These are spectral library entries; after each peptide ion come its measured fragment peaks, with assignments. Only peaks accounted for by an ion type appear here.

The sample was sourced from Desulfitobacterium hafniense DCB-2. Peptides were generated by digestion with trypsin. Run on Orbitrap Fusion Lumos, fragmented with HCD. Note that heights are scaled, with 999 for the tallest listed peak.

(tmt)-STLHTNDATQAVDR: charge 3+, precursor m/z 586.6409
110.072 928 imm(H)
158.093 82 y1-NH3
175.120 475 y1
216.099 36 internal TN
230.078 38 internal ND
230.114 48 internal TQ
230.171 98 tag ion
239.115 41 internal HT
273.120 80 y2-NH3
290.147 49 y2
301.152 53 internal ATQ
317.203 89 b1
331.126 70 internal TND
334.702 211 b4^2
372.189 49 y3-NH3
376.221 70 b5-H2O^2
385.226 98 b5^2
389.216 59 y3
390.257 73 a2
400.241 54 b2-H2O
418.252 482 b2
433.242 75 b6-H2O^2
442.247 32 b6^2
460.253 166 y4
490.756 130 b7-H2O^2
499.761 150 b7^2
503.341 278 a3
513.326 97 b3-H2O
526.275 31 b8-H2O^2
531.336 999 b3
535.280 60 b8^2
571.285 79 y5-NH3
576.799 60 b9-H2O^2
580.637 43 prec-H2O^3
588.312 128 y5
640.400 58 a4
668.396 135 b4
689.359 230 y6
760.396 306 y7
875.423 178 y8
972.442 44 y9-NH3
989.466 218 y9
1073.499 49 y10-NH3
1090.514 174 y10
Est. probability: 0.99

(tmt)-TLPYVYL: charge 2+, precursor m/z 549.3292
132.101 57 y1
136.076 999 imm(Y)
230.171 347 tag ion
295.166 132 y2
331.219 204 b1
444.305 572 b2
676.429 212 a4
704.422 618 b4
775.497 155 a5
803.492 119 b5
Est. probability: 0.95

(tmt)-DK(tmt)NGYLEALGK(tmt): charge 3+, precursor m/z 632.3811
136.076 129 imm(Y)
230.171 999 tag ion
345.199 117 b1
376.278 213 y1
433.299 486 y2
437.266 215 b4^2
518.798 338 b5^2
546.384 243 y3
575.340 225 b6^2
617.421 277 y4
639.861 395 b7^2
640.362 417 b7^2 iso1
675.379 168 b8^2
675.881 218 b8^2 iso1
746.463 194 y5
859.549 92 y6
873.520 50 b4
1008.589 107 a5
1036.583 86 b5
1278.710 51 b7
Est. probability: 0.99